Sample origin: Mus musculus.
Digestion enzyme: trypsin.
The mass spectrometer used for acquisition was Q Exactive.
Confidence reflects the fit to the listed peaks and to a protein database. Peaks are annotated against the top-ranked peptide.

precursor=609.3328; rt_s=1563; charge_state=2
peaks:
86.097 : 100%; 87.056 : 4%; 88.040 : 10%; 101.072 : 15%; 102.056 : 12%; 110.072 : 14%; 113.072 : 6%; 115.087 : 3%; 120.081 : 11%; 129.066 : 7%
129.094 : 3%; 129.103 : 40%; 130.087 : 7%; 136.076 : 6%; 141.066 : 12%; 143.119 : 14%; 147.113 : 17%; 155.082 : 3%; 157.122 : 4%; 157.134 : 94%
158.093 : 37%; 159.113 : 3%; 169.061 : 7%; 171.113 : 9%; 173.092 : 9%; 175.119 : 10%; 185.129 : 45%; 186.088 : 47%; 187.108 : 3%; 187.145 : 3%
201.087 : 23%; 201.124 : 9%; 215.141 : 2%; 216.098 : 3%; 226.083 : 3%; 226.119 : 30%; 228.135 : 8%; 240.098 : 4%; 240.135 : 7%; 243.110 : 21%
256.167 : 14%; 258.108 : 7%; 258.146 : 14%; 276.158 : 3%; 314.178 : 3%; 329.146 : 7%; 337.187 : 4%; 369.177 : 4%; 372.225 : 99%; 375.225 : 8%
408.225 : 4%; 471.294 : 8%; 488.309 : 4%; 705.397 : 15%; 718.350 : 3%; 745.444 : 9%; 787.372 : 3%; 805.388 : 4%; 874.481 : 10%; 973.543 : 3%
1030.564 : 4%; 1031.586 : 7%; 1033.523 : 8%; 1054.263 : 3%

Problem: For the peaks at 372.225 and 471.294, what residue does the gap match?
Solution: The peaks are 99.069 apart, matching valine (V) with residue mass 99.068.

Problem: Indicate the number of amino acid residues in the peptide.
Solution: Peptide length = 11 residues.

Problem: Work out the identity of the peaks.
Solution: {"y_1 +K": 147.113, "y_3 +PQ": 372.225, "y_4 +V": 471.294, "y_6 +FS": 705.397, "b_2 +AI": 185.129, "b_3 +A": 256.167, "y_1-H2O": 129.103, "y_1-NH3": 130.087, "y_2-NH3": 258.146, "y_7-H2O++": 408.225, "a_2": 157.134, "int. SV-CO": 159.113, "int. AE-CO": 173.092, "int. SV": 187.108, "int. AE": 201.087, "int. PQ": 226.119, "int. EQ-H2O": 240.098, "int. EQ": 258.108, "int. AEQ": 329.146, "immonium L/I": 86.097, "immonium Q": 101.072, "immonium E": 102.056, "immonium F": 120.081}

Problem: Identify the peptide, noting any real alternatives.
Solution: AIAEQFSVPQK (confidence 99%)

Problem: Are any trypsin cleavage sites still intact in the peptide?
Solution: Missed sites: 0.

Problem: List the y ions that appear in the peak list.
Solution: y1, y3, y4 and y6.